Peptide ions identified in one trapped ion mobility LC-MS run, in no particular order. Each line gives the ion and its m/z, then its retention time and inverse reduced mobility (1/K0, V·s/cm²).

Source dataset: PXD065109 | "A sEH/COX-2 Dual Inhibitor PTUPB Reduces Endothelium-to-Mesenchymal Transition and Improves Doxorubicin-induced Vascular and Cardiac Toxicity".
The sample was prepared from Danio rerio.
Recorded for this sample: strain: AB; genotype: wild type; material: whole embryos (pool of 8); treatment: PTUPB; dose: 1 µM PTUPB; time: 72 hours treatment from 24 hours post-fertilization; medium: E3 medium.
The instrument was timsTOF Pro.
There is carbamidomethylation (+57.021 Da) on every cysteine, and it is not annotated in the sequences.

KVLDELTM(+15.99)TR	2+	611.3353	29.3	0.886
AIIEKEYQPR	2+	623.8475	24.8	0.926
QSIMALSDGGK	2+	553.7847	31.0	0.862
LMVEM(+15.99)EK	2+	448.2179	22.8	0.762
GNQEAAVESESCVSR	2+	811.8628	22.9	0.980
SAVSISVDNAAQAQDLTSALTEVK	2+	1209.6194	62.2	1.277
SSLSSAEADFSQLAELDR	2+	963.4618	65.2	1.113
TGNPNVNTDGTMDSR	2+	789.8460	22.2	0.980
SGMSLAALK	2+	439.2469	34.8	0.760
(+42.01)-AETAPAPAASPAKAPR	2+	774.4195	38.4	1.056
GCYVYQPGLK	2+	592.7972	50.2	0.885
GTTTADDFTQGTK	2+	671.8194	23.6	0.905
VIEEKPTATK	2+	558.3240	18.7	0.849
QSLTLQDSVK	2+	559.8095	29.5	0.846
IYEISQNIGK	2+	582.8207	51.0	0.872
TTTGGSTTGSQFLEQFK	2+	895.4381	58.0	1.061
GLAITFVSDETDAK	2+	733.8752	62.2	1.005
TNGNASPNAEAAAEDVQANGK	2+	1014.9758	35.2	1.098
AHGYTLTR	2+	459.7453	21.0	0.796
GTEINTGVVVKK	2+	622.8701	25.7	0.929
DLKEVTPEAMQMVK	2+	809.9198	63.7	1.033
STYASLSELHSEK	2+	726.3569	29.0	1.010
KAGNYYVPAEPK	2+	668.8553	25.9	0.950
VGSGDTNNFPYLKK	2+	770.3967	63.1	1.020
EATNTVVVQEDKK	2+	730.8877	21.0	0.988
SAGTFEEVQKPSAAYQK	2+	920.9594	58.2	1.108
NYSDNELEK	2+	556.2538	21.8	0.836
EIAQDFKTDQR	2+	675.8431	24.0	0.960
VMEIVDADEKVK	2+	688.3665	63.2	0.972
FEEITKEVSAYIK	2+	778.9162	67.9	1.035
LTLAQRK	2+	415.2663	19.9	0.767
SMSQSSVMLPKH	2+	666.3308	27.6	0.914
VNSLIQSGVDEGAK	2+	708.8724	49.2	0.952
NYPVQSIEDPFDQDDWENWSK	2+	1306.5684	66.4	1.221
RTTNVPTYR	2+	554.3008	58.4	0.844